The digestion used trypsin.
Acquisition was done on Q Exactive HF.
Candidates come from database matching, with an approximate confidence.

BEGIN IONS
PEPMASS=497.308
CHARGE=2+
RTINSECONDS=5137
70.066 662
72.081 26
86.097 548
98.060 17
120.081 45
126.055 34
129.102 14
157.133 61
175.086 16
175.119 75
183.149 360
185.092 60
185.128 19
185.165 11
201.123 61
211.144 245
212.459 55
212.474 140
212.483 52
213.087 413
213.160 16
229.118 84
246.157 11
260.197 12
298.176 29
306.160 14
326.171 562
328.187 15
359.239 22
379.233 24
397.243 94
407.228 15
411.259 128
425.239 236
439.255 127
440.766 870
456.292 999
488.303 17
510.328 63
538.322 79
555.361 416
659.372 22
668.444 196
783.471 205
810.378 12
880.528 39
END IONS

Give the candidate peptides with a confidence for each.
LPDIVPLAR (0.99)

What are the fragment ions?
[(70.066, "Imm-P"), (72.081, "Imm-V"), (86.097, "Imm-L/I"), (157.133, "int(LA-CO)"), (175.119, "y1"), (183.149, "a2"), (185.092, "int(PD-CO)"), (185.128, "int(LA)"), (185.165, "int(IV-CO)"), (201.123, "int(DI-CO)"), (211.144, "b2"), (213.087, "int(PD)"), (213.160, "int(IV)"), (229.118, "int(DI)"), (246.157, "y2"), (298.176, "a3"), (326.171, "b3"), (328.187, "int(DIV)"), (359.239, "y3"), (411.259, "a4"), (425.239, "int(PDIV)"), (439.255, "b4"), (440.766, "y8^2"), (456.292, "y4"), (488.303, "precursor-H2O^2"), (510.328, "a5"), (538.322, "b5"), (555.361, "y5"), (668.444, "y6"), (783.471, "y7"), (880.528, "y8")]